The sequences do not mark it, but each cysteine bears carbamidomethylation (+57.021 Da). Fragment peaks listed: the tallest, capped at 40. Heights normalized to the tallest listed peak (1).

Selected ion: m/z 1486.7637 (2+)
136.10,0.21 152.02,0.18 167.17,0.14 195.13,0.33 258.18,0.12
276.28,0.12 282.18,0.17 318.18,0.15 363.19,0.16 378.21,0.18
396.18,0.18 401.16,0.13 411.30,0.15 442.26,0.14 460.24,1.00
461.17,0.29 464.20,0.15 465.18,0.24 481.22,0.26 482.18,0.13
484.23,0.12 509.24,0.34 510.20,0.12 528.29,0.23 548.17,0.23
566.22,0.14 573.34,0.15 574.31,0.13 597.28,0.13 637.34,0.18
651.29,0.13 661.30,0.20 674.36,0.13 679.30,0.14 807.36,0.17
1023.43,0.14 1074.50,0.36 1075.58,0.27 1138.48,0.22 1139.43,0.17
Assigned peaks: 460.24 = y4, 1074.50 = y20-H2O 2+, 509.24 = b5, 195.13 = b2, 461.17 = y4 isotope, 481.22 = a5, 1138.48 = y10, 136.10 = imm. Y, 378.21 = b4-H2O, 396.18 = b4, 637.34 = b6, 1139.43 = y10 isotope, 282.18 = b3, 807.36 = b8, 363.19 = y3, 573.34 = y5, 1023.43 = b10, 442.26 = y4-H2O, 167.17 = a2, 674.36 = y6, 258.18 = y2-H2O, 510.20 = b5 isotope, 276.28 = y2
Candidate: GHSNIQGLTDLGLLSQSLPGYM[Oxidation]TLPSEK
Conf.: probable
PTMs: oxidation on M22; Formula: C129H210N34O44S; Calculated mass: 2971.4961 Da; Error: +5.6 ppm; Share of listed intensity explained: 65%; Organism: Escherichia coli; Observed mass: 2971.513 Da; Order not fixed by the main ion series: G1-H2, G7-L8, T9-D10, L11-L18, P19-M22, E27-K28

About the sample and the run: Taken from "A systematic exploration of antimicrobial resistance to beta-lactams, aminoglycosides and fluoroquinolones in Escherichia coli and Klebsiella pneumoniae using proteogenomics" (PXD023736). Origin (species): Escherichia coli. Overnight Mueller-Hinton II broth cultures pelleted; lysis in deoxycholate buffer with heat and sonication, reduction, alkylation, acetone precipitation, trypsin digestion; nano-LC C18 90-min gradient, Orbitrap Fusion Lumos DDA, HCD with ion trap MS/MS. Proteolysis: trypsin. Tandem mass spectra were obtained on Orbitrap Fusion Lumos by means of HCD fragmentation. Fragments were measured at unit resolution, so match them within 0.5 m/z.